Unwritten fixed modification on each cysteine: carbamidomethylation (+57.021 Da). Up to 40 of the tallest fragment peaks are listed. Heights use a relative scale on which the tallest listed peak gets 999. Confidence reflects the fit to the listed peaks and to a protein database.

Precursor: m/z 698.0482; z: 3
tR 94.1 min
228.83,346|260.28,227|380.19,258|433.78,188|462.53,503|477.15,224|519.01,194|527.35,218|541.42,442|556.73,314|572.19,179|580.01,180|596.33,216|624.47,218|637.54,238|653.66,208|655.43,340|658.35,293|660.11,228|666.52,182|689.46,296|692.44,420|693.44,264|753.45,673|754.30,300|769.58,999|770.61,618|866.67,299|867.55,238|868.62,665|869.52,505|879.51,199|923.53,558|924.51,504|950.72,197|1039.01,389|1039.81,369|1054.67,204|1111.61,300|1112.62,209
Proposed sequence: HELPFELGMGLVNNPLALK (near certain, 99%)
Chemical formula: C96H154N24O26S
Theoretical neutral mass: 2091.1187 Da
Precursor error: +2.0 ppm
Intensity explained: 62%
Bond coverage: 12 of 18
Fragment matches: y2 = 260.28, y5 = 541.42, y6 = 655.43, y7 = 769.58, y8 = 868.62, b3 = 380.19, b5 = 624.47, b6 = 753.45, b7 = 866.67, b7(2+) = 433.78, b8 = 923.53, b8(2+) = 462.53, b9 = 1054.67, b10 = 1111.61, b10(2+) = 556.73, y6-H2O = 637.54, b9-H2O(2+) = 519.01, b12-H2O(2+) = 653.66, p-H2O(3+) = 692.44, b6+i = 754.30, y7+i = 770.61, b10+i = 1112.62

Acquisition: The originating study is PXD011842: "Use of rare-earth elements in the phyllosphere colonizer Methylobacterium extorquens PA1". Organism of origin: Methylorubrum extorquens PA1. Conditions of this sample: strain: PA1; material: bacterial cells; setting: in planta (Arabidopsis thaliana phyllosphere). Enzyme: trypsin. Instrument: Orbitrap Fusion, HCD. MS2 resolution: low (0.5 m/z tolerance).